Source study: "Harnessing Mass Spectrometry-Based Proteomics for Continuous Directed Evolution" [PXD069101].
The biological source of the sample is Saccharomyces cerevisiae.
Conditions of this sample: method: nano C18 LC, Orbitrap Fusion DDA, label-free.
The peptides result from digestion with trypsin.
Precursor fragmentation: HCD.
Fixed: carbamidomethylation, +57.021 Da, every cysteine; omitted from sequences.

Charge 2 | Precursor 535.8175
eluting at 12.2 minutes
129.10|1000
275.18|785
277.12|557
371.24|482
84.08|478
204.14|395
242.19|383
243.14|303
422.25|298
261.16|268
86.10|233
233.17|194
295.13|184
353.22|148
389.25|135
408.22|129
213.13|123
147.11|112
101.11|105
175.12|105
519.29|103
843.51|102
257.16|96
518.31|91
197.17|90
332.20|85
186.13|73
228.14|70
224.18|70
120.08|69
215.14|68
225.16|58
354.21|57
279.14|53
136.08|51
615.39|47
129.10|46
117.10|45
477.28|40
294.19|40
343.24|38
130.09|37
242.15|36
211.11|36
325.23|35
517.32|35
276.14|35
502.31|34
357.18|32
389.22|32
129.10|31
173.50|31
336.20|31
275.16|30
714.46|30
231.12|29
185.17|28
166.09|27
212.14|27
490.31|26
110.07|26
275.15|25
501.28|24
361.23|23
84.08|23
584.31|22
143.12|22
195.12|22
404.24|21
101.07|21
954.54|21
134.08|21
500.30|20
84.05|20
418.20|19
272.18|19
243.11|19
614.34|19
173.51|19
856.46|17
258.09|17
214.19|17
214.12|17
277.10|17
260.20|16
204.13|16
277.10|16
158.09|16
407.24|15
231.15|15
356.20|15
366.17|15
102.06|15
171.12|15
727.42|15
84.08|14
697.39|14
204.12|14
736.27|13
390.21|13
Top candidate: VQEVINQIK, secure, 99%
Elemental formula: C47H83N13O15
Share of listed intensity explained: 36%
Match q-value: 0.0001
Source protein: 3-keto-steroid reductase ERG27 (ERG27, Q12452)
Residues: 45-53
Protein's organism: Saccharomyces cerevisiae
Measured neutral mass: 1069.620 Da
Peak labels: y(1)-H2O = 129.10, y(3)-NH3 = 371.24, imm(K-NH3) = 84.08, y(2)-H2O = 242.19, imm(L/I) = 86.10, y(1) = 147.11, imm(K) = 101.11, y(7) = 843.51, b(2) = 228.14, y(5) = 615.39, y(8)-H2O++ = 477.28, y(1)-NH3 = 130.09, b(2)-NH3 = 211.11, y(4) = 502.31, b(3) = 357.18, y(6) = 714.46, imm(Q) = 101.07, y(8)-NH3 = 954.54, imm(E-H2O) = 84.05, y(2) = 260.20, INQ internal = 356.20, imm(E) = 102.06